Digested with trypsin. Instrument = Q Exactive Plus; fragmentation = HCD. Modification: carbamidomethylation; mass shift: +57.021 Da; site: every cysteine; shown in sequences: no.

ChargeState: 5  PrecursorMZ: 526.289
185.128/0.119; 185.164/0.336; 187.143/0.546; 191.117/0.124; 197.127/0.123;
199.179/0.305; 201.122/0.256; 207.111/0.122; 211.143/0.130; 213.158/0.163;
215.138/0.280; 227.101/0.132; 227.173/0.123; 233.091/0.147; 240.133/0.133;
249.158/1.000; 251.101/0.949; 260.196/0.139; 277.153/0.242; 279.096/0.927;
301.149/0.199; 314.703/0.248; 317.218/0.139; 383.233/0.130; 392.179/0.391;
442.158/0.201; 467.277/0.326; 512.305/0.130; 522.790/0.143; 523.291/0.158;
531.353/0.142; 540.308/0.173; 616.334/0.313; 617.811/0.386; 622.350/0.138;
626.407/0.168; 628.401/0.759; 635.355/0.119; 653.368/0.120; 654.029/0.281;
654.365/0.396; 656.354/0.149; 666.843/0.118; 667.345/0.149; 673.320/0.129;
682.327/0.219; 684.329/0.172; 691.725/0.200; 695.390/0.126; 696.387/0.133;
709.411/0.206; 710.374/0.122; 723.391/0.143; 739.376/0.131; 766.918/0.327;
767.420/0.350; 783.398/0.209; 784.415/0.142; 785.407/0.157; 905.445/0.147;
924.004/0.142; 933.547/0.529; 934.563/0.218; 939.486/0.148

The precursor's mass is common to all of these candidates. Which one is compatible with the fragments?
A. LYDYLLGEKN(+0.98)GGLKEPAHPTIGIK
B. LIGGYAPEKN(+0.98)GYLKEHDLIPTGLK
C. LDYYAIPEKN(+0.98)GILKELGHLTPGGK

Answer A: LYDYLLGEKN(+0.98)GGLKEPAHPTIGIK.

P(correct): 0.95
Assignments: a2 = 249.158 | y6 = 628.401 | y9 = 933.547 | y19(3+) isotope = 654.365 | b3 = 392.179 | y15(2+) isotope = 767.420 | y15(2+) = 766.918 | y9(2+) = 467.277 | y18(3+) = 616.334 | y19(3+) = 654.029 | y6(2+) = 314.703 | b2 = 277.153 | y14(2+) = 709.411 | int. YDY = 442.158 | y20(3+) = 691.725 | int. KN(+0.98)G = 301.149 | y10-17(2+) = 523.291 | b18(3+) = 667.345 | y10-18(2+) = 522.790 | y5 = 531.353 | y18(2+) = 924.004 | y22(3+) = 784.415 | y2 = 260.196 | y3 = 317.218 | y7(2+) = 383.233